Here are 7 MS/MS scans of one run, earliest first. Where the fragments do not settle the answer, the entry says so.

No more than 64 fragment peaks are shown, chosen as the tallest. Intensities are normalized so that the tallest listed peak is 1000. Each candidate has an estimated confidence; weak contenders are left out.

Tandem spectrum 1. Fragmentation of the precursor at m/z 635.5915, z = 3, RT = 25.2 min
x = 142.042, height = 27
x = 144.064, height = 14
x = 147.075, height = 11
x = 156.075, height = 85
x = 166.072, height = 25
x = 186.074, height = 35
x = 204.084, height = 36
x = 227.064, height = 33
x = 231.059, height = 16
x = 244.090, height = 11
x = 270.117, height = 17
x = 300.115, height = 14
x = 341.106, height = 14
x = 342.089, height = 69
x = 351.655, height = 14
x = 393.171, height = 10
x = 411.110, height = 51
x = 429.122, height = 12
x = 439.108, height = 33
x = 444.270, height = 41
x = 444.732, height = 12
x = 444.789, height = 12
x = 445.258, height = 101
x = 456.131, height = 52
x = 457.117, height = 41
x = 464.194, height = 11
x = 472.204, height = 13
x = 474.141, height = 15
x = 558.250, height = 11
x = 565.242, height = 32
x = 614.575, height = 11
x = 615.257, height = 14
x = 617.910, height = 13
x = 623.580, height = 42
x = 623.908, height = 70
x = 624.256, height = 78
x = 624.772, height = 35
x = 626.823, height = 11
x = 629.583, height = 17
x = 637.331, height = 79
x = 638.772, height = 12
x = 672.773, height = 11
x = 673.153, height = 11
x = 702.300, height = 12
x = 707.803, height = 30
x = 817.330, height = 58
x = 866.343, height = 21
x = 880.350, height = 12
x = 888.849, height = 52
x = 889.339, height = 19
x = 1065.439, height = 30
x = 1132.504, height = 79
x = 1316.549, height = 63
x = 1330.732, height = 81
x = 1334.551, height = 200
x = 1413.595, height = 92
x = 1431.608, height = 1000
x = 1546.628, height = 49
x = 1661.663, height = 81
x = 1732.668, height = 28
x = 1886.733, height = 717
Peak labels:
m/z 156.075: y1
m/z 270.117: y2
m/z 464.194: y4
m/z 565.242: y5
m/z 702.300: y6
m/z 351.655: y6(2+)
m/z 817.330: y7
m/z 1132.504: y10
m/z 1334.551: y12
m/z 1431.608: y13
m/z 1546.628: y14
m/z 1661.663: y15
m/z 888.849: y16(2+)
m/z 244.090: b2
m/z 474.141: b4
m/z 615.257: y11-H2O(2+)
m/z 1316.549: y12-H2O
m/z 1413.595: y13-H2O
m/z 707.803: y13-NH3(2+)
m/z 227.064: b2-NH3
m/z 341.106: b3-H2O
m/z 342.089: b3-NH3
m/z 456.131: b4-H2O
m/z 457.117: b4-NH3
m/z 1732.668: b16-NH3
m/z 866.343: b16-H2O(2+)
m/z 629.583: precursor-H2O(3+)
m/z 231.059: int DD
m/z 300.115: int DPS
Candidates, best first: {"QDDDPSDTTIDHTGHNH": "firm, 99%"}

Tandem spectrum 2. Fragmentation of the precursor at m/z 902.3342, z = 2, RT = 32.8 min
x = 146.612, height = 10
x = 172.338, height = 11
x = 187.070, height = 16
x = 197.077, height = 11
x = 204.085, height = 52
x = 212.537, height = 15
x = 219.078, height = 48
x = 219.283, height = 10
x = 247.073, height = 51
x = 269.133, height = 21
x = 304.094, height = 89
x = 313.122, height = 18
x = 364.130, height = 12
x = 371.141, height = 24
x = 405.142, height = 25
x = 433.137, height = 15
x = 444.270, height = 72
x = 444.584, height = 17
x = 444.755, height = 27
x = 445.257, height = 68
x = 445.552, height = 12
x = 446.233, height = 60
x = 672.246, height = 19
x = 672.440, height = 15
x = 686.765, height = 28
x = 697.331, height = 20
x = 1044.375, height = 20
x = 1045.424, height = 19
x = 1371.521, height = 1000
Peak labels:
m/z 672.246: y6
m/z 1044.375: y9
m/z 1371.521: y12
m/z 247.073: b2
m/z 304.094: b3
m/z 433.137: b4
m/z 219.078: a2
m/z 405.142: a4
m/z 187.070: int GE
Candidates, best first: {"DMGEPTEDQEDTNDHA": "good, 90%"}

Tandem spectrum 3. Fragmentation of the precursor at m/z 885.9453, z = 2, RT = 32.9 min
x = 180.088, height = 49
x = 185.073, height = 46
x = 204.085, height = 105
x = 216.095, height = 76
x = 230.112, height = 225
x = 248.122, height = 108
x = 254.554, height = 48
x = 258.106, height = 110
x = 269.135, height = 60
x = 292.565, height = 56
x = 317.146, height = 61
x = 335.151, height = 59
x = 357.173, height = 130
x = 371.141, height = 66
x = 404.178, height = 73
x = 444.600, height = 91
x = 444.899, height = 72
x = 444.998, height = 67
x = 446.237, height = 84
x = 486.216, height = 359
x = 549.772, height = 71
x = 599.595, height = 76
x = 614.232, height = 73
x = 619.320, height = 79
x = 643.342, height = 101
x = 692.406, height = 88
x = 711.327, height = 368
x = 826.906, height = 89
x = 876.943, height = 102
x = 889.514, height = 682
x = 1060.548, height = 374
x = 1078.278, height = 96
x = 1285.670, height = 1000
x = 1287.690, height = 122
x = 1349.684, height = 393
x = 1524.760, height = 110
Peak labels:
m/z 248.122: y2
m/z 335.151: y3
m/z 1060.548: y10
m/z 1285.670: y12
m/z 643.342: y12(2+)
m/z 357.173: b3
m/z 486.216: b4
m/z 711.327: b6
m/z 1349.684: b12
m/z 230.112: y2-H2O
m/z 317.146: y3-H2O
m/z 404.178: y4-H2O
m/z 1524.760: y14-H2O
m/z 876.943: precursor-H2O(2+)
m/z 216.095: int SQ
m/z 258.106: int EQ
Candidates, best first: {"VEQEPQPAKQTISSQT": "good, 90%"}

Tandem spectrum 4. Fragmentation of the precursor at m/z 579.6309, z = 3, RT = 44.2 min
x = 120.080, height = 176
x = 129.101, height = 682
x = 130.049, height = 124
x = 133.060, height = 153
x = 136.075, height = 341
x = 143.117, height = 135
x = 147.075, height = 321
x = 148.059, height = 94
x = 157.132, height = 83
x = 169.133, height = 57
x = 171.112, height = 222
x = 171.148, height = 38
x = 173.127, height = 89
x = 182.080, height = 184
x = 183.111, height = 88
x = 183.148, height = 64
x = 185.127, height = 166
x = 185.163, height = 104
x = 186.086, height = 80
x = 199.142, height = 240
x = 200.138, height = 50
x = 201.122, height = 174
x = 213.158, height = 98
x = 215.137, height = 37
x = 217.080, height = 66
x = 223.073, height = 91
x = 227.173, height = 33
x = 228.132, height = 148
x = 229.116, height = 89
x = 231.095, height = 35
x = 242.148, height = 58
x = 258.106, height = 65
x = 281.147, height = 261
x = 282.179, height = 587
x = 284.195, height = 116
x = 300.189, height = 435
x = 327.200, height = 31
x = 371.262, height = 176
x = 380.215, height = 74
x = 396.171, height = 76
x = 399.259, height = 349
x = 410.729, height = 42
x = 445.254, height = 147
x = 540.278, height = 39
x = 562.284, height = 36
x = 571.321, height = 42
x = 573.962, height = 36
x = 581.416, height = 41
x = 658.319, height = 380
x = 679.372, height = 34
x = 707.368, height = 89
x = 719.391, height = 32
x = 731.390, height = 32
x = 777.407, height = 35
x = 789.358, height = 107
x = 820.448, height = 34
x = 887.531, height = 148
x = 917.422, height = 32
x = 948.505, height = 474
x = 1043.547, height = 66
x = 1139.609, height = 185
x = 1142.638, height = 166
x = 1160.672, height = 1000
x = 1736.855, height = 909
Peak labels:
m/z 147.075: y1
m/z 658.319: y7
m/z 789.358: y8
m/z 917.422: y9
m/z 229.116: b3(2+)
m/z 707.368: b5
m/z 820.448: b6
m/z 410.729: b6(2+)
m/z 948.505: b7
m/z 540.278: b8(2+)
m/z 130.049: y1-NH3
m/z 186.086: y2-H2O
m/z 679.372: a5
m/z 1736.855: precursor
Candidates, best first: {"WRNIHLQMPSGRGGQ": "good, 90%"}

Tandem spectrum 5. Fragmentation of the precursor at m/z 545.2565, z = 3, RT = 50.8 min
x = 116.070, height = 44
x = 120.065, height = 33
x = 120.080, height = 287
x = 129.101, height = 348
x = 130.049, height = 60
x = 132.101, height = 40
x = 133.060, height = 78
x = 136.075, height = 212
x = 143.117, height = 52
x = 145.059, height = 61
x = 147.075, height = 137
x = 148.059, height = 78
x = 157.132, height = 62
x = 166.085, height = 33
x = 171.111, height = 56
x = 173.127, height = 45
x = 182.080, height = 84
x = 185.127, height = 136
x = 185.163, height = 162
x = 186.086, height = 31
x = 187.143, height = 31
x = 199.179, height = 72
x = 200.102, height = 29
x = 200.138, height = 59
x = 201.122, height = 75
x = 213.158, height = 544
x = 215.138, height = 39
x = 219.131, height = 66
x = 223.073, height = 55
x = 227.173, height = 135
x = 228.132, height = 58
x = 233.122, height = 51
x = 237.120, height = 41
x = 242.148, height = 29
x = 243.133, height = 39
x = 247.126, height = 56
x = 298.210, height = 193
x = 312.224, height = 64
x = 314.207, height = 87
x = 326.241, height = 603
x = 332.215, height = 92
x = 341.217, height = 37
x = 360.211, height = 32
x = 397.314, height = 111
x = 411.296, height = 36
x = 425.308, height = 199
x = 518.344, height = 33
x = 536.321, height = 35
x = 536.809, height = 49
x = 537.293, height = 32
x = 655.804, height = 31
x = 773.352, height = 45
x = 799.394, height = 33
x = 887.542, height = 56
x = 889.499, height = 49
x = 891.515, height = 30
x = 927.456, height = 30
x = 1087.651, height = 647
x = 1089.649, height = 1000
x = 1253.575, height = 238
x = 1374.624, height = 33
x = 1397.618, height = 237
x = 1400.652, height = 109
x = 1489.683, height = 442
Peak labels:
m/z 237.120: y2
m/z 799.394: y7
m/z 927.456: y9
m/z 1489.683: y14
m/z 145.059: b2
m/z 1397.618: b14
m/z 1374.624: y13-H2O
m/z 120.080: imm F
Candidates, best first: {"SGPQAHEGAGMRFAFA": "fair, 75%"}

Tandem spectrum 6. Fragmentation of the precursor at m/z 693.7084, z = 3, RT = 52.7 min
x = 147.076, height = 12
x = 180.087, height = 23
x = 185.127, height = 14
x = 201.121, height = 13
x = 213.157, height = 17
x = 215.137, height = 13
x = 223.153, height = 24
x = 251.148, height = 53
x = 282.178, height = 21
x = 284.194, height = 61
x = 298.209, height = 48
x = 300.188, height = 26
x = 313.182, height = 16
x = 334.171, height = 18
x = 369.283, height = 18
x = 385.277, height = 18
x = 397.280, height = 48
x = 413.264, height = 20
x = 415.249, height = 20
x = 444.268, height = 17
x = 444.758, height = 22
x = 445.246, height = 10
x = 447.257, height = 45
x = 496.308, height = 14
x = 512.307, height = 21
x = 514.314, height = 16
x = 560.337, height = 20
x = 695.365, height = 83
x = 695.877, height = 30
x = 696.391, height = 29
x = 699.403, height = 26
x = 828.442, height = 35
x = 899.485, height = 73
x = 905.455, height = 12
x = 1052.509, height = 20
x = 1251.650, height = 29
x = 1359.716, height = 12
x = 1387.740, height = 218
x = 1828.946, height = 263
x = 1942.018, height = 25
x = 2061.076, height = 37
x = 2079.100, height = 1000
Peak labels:
m/z 699.403: y7
m/z 828.442: y8
m/z 899.485: y9
m/z 1359.716: y13
m/z 1828.946: y19
m/z 1942.018: y20
m/z 251.148: b2
m/z 905.455: b10
m/z 1052.509: b11
m/z 1251.650: b13
m/z 313.182: y6-NH3(2+)
m/z 223.153: a2
Candidates, best first: {"HLGAQAAAANFKAEGPLSRAV": "good, 90%"}

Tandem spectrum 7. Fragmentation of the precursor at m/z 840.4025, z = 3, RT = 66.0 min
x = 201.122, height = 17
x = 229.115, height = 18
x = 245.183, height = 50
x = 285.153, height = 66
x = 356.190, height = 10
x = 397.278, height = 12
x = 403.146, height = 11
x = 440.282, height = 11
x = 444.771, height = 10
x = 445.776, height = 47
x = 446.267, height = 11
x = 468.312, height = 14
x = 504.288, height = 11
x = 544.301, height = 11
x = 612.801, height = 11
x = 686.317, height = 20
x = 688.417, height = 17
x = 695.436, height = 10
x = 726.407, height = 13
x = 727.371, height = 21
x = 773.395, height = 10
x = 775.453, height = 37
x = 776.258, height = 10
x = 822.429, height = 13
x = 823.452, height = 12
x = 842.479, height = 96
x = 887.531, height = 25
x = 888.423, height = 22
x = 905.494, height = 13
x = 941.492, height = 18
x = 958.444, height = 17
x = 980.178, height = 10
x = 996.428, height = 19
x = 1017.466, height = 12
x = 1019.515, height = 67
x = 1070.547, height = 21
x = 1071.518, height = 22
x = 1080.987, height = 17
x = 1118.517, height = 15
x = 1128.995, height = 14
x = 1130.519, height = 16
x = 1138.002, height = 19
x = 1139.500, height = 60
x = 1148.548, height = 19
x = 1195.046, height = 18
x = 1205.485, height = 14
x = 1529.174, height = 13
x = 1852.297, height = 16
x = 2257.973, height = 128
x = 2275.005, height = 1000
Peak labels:
m/z 245.183: y2
m/z 688.417: y6
m/z 775.453: y7
m/z 1019.515: y9
m/z 1148.548: y10
m/z 285.153: b3
m/z 356.190: b4
m/z 727.371: b7
m/z 941.492: b9
m/z 1070.547: b10
m/z 686.317: b13(2+)
m/z 2275.005: b21
m/z 1138.002: b21(2+)
m/z 822.429: b8-H2O
m/z 612.801: b12-H2O(2+)
m/z 2257.973: b21-NH3
m/z 1128.995: b21-H2O(2+)
m/z 201.122: int LD-CO
m/z 229.115: int LD
Candidates, best first: {"NGLANKEITEGDEEDESSKLDIL": "good, 90%"}

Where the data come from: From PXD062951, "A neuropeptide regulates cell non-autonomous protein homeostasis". The sample material stems from Caenorhabditis elegans. The peptides were measured without protease digestion. The peptides were measured on Q Exactive.